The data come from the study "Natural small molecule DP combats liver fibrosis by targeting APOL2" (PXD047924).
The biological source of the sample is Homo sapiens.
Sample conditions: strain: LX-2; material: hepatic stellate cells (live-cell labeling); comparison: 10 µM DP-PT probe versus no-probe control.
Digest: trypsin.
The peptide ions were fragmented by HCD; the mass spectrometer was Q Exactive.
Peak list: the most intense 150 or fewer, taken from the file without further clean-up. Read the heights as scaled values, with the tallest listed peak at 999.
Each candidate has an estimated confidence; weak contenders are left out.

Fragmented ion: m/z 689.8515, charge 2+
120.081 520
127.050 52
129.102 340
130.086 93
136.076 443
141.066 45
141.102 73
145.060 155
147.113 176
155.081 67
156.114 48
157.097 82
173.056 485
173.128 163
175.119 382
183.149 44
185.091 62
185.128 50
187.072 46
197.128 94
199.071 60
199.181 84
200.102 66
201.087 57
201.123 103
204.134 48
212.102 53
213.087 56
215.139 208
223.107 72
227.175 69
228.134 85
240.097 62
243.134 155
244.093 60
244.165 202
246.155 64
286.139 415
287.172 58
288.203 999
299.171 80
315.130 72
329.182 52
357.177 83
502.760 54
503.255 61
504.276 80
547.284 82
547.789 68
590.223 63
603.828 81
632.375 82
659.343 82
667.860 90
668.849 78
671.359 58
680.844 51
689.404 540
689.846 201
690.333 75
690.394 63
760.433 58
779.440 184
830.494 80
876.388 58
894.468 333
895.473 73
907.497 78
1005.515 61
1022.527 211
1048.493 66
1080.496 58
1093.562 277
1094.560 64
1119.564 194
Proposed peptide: [+43.0058]-EIAQDFKTDLR
ID confidence: 0.90
Not ruled out: none close
Formula: C59H95N17O21
Theoretical neutral mass: 1377.6888 Da
Mass error: -0.3 ppm
Intensity explained: 49%
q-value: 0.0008
Neutral mass: 1377.688 Da
Peak annotations: 175.119 = y1, 288.203 = y2, 504.276 = y4, 632.375 = y5, 779.440 = y6, 894.468 = y7, 1022.527 = y8, 1093.562 = y9, 547.284 = y9(2+), 603.828 = y10(2+), 173.056 = b1, 286.139 = b2, 357.177 = b3, 502.760 = y8-18(2+), 503.255 = y8-17(2+), 145.060 = a1, 329.182 = a3, 680.844 = precursor-18(2+), 185.128 = int IA, 200.102 = int AQ, 244.093 = int QD, 315.130 = int AQD, 120.081 = imm(F), 547.789 = y9(2+) isotope, 895.473 = y7 isotope, 1094.560 = y9 isotope